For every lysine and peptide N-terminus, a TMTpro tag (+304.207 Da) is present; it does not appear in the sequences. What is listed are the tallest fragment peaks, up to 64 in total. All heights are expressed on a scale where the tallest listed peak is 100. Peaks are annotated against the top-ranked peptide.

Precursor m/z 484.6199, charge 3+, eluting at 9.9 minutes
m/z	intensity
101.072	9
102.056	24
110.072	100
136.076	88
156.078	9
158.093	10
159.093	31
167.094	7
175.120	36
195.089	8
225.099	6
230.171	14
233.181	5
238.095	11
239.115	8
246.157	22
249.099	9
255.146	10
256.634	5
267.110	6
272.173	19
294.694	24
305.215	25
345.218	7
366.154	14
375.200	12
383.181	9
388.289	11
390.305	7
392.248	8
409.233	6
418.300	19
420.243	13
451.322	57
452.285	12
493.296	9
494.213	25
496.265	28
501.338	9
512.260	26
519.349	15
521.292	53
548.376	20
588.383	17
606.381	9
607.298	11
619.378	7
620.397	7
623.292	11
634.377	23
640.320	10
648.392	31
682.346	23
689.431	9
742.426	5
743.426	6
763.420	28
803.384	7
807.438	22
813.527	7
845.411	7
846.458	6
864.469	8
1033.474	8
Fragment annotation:
mz,ion
451.322,y_1 +K
588.383,y_2 +H
294.694,y_2(2+)
689.431,y_3 +T
345.218,y_3(2+)
392.248,b_1 +S
521.292,b_2 +E
634.377,b_3 +I
763.420,b_4 +E
864.469,b_5 +T
846.458,b_5-H2O
493.296,a_2
606.381,a_3
102.056,immonium E
110.072,immonium H
305.215,tag ion
First choice: SEIETHK
Estimated probability: 0.95
Formula: C51[13C]14H108N12[15N]4O20
Mass error: +7.0 ppm
Backbone bonds with an ion: 6 of 6
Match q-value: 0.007
From protein: Interferon-induced very large GTPase 1 (Gvin1, Q80SU7)
Residues: 1311-1317
Measured neutral mass: 1450.838 Da
Residues the ladder does not order: none

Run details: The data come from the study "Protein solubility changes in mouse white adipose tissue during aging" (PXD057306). The sample was taken from Mus musculus. Protein cleavage by trypsin. Fragmentation was carried out by HCD, with Q Exactive HF as the instrument.